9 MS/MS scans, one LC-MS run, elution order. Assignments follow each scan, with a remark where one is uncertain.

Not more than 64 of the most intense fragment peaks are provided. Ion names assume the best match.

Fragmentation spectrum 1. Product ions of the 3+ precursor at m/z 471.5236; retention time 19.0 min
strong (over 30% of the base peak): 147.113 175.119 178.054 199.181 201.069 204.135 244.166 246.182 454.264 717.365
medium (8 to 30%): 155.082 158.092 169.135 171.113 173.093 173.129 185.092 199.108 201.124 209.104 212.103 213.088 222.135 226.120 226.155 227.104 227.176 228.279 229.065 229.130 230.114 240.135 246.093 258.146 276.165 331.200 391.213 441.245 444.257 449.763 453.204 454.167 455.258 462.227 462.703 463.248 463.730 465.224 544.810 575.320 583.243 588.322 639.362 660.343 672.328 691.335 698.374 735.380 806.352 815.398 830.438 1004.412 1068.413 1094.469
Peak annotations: 147.113 y(1); 204.135 y(2); 691.335 y(6); 806.352 y(7); 1068.413 y(9); 583.243 y(10)^2; 246.093 b(2); 222.135 y(4)-H2O^2; 1004.412 y(9)-CH4SO; 229.065 b(2)-NH3
Shortlist: {"MNPDM(+15.99)DDDEKGK isolated at M+2": "98%"}

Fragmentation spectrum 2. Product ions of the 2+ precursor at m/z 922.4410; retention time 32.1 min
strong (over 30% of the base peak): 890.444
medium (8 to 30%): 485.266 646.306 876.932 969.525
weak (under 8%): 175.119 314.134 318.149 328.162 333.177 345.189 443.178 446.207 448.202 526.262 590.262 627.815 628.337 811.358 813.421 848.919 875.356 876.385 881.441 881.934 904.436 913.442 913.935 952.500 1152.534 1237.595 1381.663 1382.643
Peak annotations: 175.119 y(1); 345.189 y(3); 628.337 y(6); 969.525 y(9); 485.266 y(9)^2; 627.815 y(12)^2; 848.919 y(17)^2; 318.149 b(3); 446.207 b(4); 590.262 b(6); 875.356 b(9); 328.162 y(3)-NH3; 952.500 y(9)-NH3; 1237.595 y(12)-NH3; 526.262 b(6)-CH4SO; 811.358 b(9)-CH4SO; 890.444 precursor-CH4SO^2; 913.442 precursor-H2O^2; 913.935 precursor-NH3^2
Shortlist: {"M(+15.99)GIQGSP(+15.99)GDQGRP(+15.99)GIP(+15.99)GR": "40%"}

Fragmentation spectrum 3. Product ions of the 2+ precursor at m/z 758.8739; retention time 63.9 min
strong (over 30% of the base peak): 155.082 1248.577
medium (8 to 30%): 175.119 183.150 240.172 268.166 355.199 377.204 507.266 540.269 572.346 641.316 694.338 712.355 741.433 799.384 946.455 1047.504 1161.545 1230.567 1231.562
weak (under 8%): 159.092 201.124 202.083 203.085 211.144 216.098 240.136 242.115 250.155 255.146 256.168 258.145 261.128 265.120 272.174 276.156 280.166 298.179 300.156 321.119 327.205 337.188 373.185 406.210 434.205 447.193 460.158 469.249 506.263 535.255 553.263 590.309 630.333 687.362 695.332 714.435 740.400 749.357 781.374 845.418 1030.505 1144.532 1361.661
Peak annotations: 276.156 y(2); 377.204 y(3); 540.269 y(4); 641.316 y(5); 712.355 y(6); 799.384 y(7); 946.455 y(8); 1047.504 y(9); 1161.545 y(10); 1248.577 y(11); 1361.661 y(12); 155.082 b(2); 268.166 b(3); 355.199 b(4); 258.145 y(2)-H2O; 694.338 y(6)-H2O; 695.332 y(6)-NH3; 781.374 y(7)-H2O; 1230.567 y(11)-H2O; 1231.562 y(11)-NH3; 250.155 b(3)-H2O; 337.188 b(4)-H2O; 553.263 b(6)-NH3; 240.172 a(3); 327.205 a(4); 183.150 internal PI-CO; 201.124 internal IS; 202.083 internal SN; 211.144 internal PI; 216.098 internal NT; 265.120 internal TY; 280.166 internal PIS-H2O; 298.179 internal PIS
Shortlist: {"GPISNTFSATYTEK isolated at M+1": "99%"}

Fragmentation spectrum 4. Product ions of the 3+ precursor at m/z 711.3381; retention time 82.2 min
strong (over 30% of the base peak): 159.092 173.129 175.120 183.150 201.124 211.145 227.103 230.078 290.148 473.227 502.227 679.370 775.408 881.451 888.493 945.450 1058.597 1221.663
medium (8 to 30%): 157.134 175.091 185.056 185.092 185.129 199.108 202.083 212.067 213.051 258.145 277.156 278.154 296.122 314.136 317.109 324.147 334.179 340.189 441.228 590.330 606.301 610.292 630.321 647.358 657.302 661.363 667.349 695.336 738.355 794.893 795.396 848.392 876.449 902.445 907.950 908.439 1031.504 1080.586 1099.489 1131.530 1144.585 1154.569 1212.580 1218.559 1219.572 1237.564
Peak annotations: 175.120 y(1); 290.148 y(2); 502.227 y(4); 630.321 y(5); 848.392 y(7); 945.450 y(8); 473.227 y(8)^2; 1131.530 y(9); 1218.559 y(10); 738.355 y(13)^2; 794.893 y(14)^2; 907.950 y(16)^2; 230.078 b(2); 317.109 b(3); 881.451 y(8)-CH4SO; 441.228 y(8)-CH4SO^2; 1154.569 y(10)-CH4SO; 212.067 b(2)-H2O; 213.051 b(2)-NH3; 202.083 a(2); 258.145 internal LSG; 296.122 internal SPE-H2O; 314.136 internal SPE; 340.189 internal PEL; 159.092 imm(W); 795.396 y(14)^2 isotope; 1219.572 y(10) isotope
Shortlist: {"DNSPELSGLSWPAM(+15.99)KPDDR isolated at M+1": "90%"}

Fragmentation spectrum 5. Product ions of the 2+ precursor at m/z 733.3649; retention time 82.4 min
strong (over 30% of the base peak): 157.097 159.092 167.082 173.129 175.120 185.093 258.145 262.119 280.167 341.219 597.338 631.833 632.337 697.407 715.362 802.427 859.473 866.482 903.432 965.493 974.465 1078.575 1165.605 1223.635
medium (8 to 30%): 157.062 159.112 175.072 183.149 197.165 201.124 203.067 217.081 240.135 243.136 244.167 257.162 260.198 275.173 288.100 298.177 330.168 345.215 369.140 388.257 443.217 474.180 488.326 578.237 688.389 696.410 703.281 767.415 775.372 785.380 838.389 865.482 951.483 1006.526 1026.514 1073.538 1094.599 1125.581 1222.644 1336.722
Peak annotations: 275.173 y(2); 388.257 y(3); 688.389 y(5); 802.427 y(6); 965.493 y(7); 1078.575 y(8); 1165.605 y(9); 631.833 y(10)^2; 203.067 b(2); 257.162 y(2)-H2O; 258.145 y(2)-NH3; 369.140 b(4)-H2O; 175.072 a(2); 280.167 internal PSI-H2O; 298.177 internal PSI; 578.237 internal YNNW; 159.092 imm(W); 632.337 y(10)^2 isotope
Shortlist: {"SDPSIYNNWLQK isolated at M+1": "99%"}

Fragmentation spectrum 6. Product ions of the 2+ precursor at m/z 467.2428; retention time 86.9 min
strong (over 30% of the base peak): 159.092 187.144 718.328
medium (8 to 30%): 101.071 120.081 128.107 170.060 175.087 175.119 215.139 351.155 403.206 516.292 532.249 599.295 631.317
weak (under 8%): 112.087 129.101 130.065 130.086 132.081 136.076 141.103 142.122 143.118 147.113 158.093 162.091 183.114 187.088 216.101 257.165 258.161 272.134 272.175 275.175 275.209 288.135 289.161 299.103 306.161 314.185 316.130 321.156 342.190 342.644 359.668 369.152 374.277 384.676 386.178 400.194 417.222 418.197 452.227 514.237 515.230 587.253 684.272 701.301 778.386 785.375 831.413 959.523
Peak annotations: 175.119 y(1); 417.222 y(4); 516.292 y(5); 778.386 y(7); 418.197 b(3); 631.317 b(6); 158.093 y(1)-NH3; 342.190 y(3)-H2O; 400.194 b(3)-H2O; 128.107 a(1); 275.175 a(2); 101.071 imm(Q); 112.087 imm(R-NH3); 120.081 imm(F)
Shortlist: {"(+42.01)-LFDVGGQR": "55%", "(+42.01)-IFDVGGQR": "20%"}
Mass alone cannot separate the I and L versions.

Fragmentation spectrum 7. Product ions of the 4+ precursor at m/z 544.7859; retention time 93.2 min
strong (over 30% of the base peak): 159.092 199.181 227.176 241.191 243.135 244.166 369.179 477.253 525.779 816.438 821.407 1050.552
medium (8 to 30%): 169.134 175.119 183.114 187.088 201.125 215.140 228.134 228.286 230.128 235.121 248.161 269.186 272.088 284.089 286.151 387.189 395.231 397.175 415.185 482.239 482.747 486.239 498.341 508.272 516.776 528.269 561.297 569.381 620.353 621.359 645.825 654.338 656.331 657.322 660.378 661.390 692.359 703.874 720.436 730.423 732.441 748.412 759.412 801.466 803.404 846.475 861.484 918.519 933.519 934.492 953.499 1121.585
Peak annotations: 248.161 y(2); 395.231 y(3); 759.412 y(6); 816.438 y(7); 953.499 y(8); 477.253 y(8)^2; 1050.552 y(9); 525.779 y(9)^2; 1121.585 y(10); 561.297 y(10)^2; 654.338 y(11)^2; 703.874 y(12)^2; 227.176 b(2); 528.269 b(5); 516.776 y(9)-H2O^2; 645.825 y(11)-NH3^2; 199.181 a(2); 215.140 internal LE-CO; 228.134 internal NL; 235.121 internal PH; 243.135 internal LE; 415.185 internal LEN(+0.98)G; 486.239 internal EVWA; 656.331 internal PHGNLH; 159.092 imm(W)
Shortlist: {"LLEN(+0.98)GLEVWAPHGNLHFTK": "90%"}

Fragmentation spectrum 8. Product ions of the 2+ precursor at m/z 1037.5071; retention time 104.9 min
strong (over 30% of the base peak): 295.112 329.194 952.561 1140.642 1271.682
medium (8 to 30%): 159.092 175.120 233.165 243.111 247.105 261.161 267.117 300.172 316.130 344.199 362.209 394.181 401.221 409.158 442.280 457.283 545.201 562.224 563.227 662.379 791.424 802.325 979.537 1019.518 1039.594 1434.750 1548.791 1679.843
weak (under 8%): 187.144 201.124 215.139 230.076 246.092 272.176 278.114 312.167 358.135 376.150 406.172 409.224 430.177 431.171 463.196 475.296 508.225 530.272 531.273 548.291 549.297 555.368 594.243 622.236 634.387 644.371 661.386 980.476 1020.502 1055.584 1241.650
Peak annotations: 175.120 y(1); 329.194 y(3); 442.280 y(4); 555.368 y(5); 952.561 y(10); 1039.594 y(11); 1140.642 y(12); 1271.682 y(13); 1434.750 y(14); 1548.791 y(15); 1679.843 y(16); 295.112 b(2); 394.181 b(3); 802.325 b(6); 312.167 y(3)-NH3; 622.236 b(5)-NH3; 267.117 a(2); 246.092 internal MN; 278.114 internal NY; 409.158 internal MNY; 508.225 internal YVMN
Shortlist: {"MYVMNYMTSPGSGVLIPGR isolated at M+1": "99%"}

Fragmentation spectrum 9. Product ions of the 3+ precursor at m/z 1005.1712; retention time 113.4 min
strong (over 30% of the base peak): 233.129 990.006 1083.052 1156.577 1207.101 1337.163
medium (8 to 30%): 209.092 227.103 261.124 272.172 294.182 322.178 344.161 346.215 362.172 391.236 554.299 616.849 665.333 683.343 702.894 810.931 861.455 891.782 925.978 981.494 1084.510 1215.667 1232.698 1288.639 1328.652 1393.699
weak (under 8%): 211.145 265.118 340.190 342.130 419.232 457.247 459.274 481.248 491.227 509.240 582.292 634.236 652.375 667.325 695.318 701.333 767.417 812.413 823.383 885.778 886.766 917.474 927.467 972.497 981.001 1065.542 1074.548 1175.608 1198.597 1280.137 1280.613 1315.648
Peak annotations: 272.172 y(2); 459.274 y(7)^2; 1232.698 y(10); 616.849 y(10)^2; 652.375 y(11)^2; 702.894 y(12)^2; 767.417 y(13)^2; 810.931 y(14)^2; 861.455 y(15)^2; 925.978 y(16)^2; 990.006 y(17)^2; 1083.052 y(18)^2; 1156.577 y(19)^2; 1207.101 y(20)^2; 1288.639 y(21)^2; 1337.163 y(22)^2; 891.782 y(22)^3; 1393.699 y(23)^2; 227.103 b(2); 340.190 b(3); 1215.667 y(10)-NH3; 917.474 y(16)-NH3^2; 981.001 y(17)-H2O^2; 981.494 y(17)-NH3^2; 1074.548 y(18)-NH3^2; 1198.597 y(20)-NH3^2; 1280.137 y(21)-NH3^2; 1328.652 y(22)-NH3^2; 209.092 b(2)-H2O; 322.178 b(3)-H2O; 419.232 b(4)-H2O; 582.292 b(5)-H2O; 683.343 b(6)-H2O; 211.145 internal PL; 233.129 internal PY-CO; 261.124 internal PY; 265.118 internal YT; 344.161 internal PYT-H2O; 362.172 internal PYT; 509.240 internal PYTF; 695.318 internal PYTFW; 823.383 internal PYTFWQ
Shortlist: {"EPLPYTFWQETSETAPAFTFQLRPR isolated at M+1": "99%"}

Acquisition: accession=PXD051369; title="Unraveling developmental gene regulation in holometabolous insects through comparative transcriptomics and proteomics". Sample species: Bombyx mori. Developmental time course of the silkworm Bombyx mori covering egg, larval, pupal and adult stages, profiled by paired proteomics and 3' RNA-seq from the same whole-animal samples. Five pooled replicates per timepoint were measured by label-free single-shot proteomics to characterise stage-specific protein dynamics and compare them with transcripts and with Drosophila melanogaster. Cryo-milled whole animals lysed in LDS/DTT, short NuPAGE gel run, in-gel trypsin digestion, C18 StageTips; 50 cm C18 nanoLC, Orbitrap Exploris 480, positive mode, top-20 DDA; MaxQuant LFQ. Experimental condition: material: whole animal; time: pupa, day 3 post-pupation; stage: pupa. Proteins were subjected to digestion with trypsin. Instrument: Orbitrap Exploris 480, HCD.